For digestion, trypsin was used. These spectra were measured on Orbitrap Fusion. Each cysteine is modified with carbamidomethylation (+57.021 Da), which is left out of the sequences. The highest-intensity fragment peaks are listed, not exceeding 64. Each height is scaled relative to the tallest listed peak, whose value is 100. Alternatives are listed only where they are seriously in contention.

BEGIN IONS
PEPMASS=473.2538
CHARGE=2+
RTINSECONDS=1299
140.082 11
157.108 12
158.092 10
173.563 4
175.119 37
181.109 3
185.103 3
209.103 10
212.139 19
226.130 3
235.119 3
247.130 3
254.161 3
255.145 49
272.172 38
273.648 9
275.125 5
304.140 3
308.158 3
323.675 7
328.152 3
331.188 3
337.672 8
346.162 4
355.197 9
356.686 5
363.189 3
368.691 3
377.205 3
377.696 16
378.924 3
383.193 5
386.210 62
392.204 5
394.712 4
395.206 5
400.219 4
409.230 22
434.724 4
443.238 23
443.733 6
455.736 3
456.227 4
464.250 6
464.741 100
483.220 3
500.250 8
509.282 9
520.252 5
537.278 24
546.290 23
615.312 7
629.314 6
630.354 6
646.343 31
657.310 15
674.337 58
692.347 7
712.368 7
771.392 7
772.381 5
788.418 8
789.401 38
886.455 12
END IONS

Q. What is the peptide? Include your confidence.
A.
1. TLGQHHPR	highly likely

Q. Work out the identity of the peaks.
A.
mz,ion
157.108,y1-H2O
158.092,y1-NH3
175.119,y1
235.119,int. HP
247.130,int. HH-CO
254.161,y2-H2O
255.145,y2-NH3
272.172,y2
273.648,y4++
275.125,int. HH
337.672,b6++
383.193,b4-NH3
392.204,y3-NH3
400.219,b4
409.230,y3
464.250,prec-H2O++
464.741,prec-NH3++
509.282,a5
520.252,b5-NH3
537.278,b5
546.290,y4
646.343,a6
657.310,b6-NH3
674.337,b6
771.392,b7

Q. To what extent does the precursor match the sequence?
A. A theoretical m/z of 473.2543 puts the error at -1.1 ppm.

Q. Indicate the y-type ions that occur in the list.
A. y1, y2, y3 and y4.

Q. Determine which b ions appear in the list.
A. b4, b5, b6 and b7.